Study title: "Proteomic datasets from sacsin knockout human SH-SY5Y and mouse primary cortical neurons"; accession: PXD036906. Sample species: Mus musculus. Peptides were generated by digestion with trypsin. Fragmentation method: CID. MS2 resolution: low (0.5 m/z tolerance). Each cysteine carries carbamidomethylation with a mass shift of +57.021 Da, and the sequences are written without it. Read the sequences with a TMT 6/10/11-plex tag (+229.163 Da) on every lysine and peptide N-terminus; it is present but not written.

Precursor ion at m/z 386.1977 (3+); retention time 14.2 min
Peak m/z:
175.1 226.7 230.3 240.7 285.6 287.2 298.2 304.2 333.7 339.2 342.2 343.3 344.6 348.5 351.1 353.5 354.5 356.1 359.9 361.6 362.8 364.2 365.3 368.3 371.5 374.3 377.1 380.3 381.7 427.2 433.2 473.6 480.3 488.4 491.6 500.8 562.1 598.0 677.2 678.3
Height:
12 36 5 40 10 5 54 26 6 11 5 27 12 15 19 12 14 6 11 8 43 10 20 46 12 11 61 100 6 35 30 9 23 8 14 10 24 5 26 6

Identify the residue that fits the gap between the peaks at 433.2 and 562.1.
The step is 128.9; glutamate (E) has residue mass 129.0 and matches it.

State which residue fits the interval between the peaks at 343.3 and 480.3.
The two peaks differ by 137.0; this matches histidine (H), residue mass 137.1.

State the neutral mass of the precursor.
The neutral mass is 1155.571 Da, from (m/z − 1.00728) × 3.

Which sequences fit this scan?
LHDEEER
Confidence: 98%
Could also be: none close

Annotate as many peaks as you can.
y1: 175.1
y2: 304.2
y3: 433.2
y4: 562.1
y5: 677.2
y5^2: 339.2
b1: 343.3
b2: 480.3
b2^2: 240.7
b3^2: 298.2
b4^2: 362.8
b5^2: 427.2
precursor-18^3: 380.3
y5 isotope: 678.3